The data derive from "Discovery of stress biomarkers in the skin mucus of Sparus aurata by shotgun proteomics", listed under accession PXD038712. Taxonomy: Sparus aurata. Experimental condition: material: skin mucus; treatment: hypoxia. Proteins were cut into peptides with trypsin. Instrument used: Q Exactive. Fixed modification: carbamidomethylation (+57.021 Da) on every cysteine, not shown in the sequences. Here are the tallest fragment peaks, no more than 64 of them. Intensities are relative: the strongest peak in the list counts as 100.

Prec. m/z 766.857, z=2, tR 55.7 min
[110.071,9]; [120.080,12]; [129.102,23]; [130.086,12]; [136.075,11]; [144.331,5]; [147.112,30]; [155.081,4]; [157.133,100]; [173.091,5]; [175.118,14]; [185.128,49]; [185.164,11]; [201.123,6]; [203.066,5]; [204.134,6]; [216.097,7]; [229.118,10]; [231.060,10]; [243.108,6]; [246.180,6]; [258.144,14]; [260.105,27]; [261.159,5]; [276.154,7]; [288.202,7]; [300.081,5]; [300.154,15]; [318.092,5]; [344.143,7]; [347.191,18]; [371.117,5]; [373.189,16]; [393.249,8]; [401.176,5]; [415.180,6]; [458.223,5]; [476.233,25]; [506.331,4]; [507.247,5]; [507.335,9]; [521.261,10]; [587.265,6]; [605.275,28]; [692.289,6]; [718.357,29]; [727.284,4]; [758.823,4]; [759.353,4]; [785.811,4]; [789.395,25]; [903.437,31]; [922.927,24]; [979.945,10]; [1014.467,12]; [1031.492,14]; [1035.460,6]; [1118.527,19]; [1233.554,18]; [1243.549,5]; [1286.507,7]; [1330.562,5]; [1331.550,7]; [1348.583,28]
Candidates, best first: {"ALDDSQNALEEAEK": "99%"}
Mods: none
Elemental formula: C62H101N17O28
Theoretical neutral mass: 1531.7002 Da
Annotated peaks: y1 (147.112); y2 (276.154); y3 (347.191); y4 (476.233); y5 (605.275); y6 (718.357); y7 (789.395); y8 (903.437); y9 (1031.492); y10 (1118.527); y11 (1233.554); y12 (1348.583); b2 (185.128); b3 (300.154); b4 (415.180); y1-18 (129.102); y1-17 (130.086); y2-18 (258.144); y4-18 (458.223); y5-18 (587.265); y9-17 (1014.467); y9-18^2+ (507.247); y12-18 (1330.562); y12-17 (1331.550); b7-17 (727.284); a2 (157.133); int LD-28 (201.123); int DS (203.066); int SQ (216.097); int LD (229.118); int DD (231.060); int QN (243.108); int DDS-18 (300.081); int DDS (318.092); int LDD (344.143); int SQNA (401.176)